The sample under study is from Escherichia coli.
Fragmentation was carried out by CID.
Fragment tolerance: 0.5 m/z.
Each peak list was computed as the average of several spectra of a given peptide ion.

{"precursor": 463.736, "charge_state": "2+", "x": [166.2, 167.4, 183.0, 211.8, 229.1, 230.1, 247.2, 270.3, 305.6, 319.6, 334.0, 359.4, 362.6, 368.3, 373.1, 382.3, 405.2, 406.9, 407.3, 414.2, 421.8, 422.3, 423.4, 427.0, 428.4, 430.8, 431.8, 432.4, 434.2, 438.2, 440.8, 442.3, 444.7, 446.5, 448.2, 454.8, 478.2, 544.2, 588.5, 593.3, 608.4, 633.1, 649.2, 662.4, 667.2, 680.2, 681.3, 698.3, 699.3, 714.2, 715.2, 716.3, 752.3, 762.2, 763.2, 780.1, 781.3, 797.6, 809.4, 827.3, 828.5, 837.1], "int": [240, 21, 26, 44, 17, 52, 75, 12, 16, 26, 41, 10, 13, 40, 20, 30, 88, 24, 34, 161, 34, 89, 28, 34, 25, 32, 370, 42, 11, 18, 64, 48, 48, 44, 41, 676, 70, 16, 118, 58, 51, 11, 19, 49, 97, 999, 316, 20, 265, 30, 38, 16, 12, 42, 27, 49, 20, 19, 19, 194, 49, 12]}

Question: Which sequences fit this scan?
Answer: {"VM[Oxidation]SDAFIK": 0.99}

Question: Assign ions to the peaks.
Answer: b_2+ = 247.2 | b_3+ = 334.0 | y_7-H2O++ = 405.2 | y_3+ = 407.3 | y_7++ = 414.2 | prec-H2O++ = 454.8 | y_4+ = 478.2 | y_5+ = 593.3 | y_6-H2O+ = 662.4 | b_6+ = 667.2 | y_6+ = 680.2 | y_6+ M+1 = 681.3 | b_7-H2O+ = 762.2 | b_7-H2O+ M+1 = 763.2 | y_7+ = 827.3

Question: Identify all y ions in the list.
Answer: y3, y4, y5, y6 and y7.

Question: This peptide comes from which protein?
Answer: NAD(P) transhydrogenase subunit alpha (pntA, P07001), residues 229 to 236.